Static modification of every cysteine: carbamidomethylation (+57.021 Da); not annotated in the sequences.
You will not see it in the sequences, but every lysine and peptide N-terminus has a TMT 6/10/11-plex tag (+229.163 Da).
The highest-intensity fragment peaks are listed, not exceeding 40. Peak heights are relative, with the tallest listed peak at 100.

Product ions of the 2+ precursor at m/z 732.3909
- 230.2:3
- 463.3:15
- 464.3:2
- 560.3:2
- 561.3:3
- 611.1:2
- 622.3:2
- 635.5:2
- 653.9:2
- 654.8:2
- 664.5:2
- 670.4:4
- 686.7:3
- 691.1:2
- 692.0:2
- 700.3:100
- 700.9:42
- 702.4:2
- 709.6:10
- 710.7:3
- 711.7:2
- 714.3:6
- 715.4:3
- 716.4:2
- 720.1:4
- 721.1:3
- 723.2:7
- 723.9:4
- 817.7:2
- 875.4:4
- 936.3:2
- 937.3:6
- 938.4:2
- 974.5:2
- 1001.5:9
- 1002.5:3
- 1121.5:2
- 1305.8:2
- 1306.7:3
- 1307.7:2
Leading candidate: LM[+15.9949]VHCDSK (90%)
Modified residues: oxidation on M2; Molecular formula: C56[13C]8H108N14[15N]2O18S2; Monoisotopic mass: 1462.7678 Da; Mass error: -0.4 ppm; Bonds covered: 2 of 7; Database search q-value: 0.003; Measured neutral mass: 1462.767 Da; Order not fixed by the main ion series: L1-V3, H4-D6, S7-K8
What each peak is:
- y2, 463.3
- y2 M+1, 464.3
- y5, 875.4
- b6, 1001.5
- b6 M+1, 1002.5

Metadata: The sample comes from Homo sapiens. Peptides were generated by digestion with trypsin. Fragmentation: CID; instrument: Orbitrap Fusion. Fragment m/z values are accurate only to about 0.5.